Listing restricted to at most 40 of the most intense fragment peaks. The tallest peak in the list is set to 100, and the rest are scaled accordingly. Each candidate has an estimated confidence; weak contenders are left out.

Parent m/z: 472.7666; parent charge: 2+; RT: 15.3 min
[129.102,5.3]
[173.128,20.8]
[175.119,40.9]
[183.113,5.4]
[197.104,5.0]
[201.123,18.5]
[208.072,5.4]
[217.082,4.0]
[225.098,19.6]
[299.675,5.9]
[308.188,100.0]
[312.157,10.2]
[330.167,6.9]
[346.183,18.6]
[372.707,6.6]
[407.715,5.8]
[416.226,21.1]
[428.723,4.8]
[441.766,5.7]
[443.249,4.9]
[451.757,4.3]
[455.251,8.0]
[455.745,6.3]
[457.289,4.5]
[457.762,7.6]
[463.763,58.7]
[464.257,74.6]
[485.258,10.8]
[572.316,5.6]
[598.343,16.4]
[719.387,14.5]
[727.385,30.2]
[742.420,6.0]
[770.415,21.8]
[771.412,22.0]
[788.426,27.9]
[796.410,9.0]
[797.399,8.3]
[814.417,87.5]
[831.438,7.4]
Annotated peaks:
* 308.19 = y5^2
* 814.42 = y7-NH3
* 464.26 = p-NH3^2
* 463.76 = p-H2O^2
* 175.12 = y1
* 727.39 = y6-NH3
* 770.42 = b7
* 416.23 = y7^2
* 173.13 = a2
* 346.18 = y3
* 201.12 = b2
* 598.34 = y5-NH3
* 485.26 = y4-NH3
* 312.16 = b3-H2O
* 831.44 = y7
* 330.17 = b3
* 372.71 = y6^2
* 742.42 = a7
* 299.68 = y5-NH3^2
* 407.72 = y7-NH3^2
* 183.11 = b2-H2O
* 443.25 = b4
* 217.08 = internal SE
Best candidate: ISELRGNR (confidence 0.99)
Precursor mass error: -1.4 ppm
Matched intensity: 78%
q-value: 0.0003
Taxon: Dicentrarchus labrax
Stretches of unproven order: G6-N7

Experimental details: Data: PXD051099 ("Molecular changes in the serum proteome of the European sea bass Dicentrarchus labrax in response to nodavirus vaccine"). The sample was obtained from Dicentrarchus labrax. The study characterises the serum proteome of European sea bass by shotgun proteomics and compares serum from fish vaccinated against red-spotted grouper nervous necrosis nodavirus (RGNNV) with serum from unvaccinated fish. Serum proteins run briefly into SDS-PAGE, excised as a single band, trypsin digested; peptides separated by reverse-phase nanoLC (Vanquish Neo) and analysed label-free on an Orbitrap Exploris 480. Sample details: material: blood serum. Digestion of the proteins employed trypsin. Instrument = Orbitrap Exploris 480.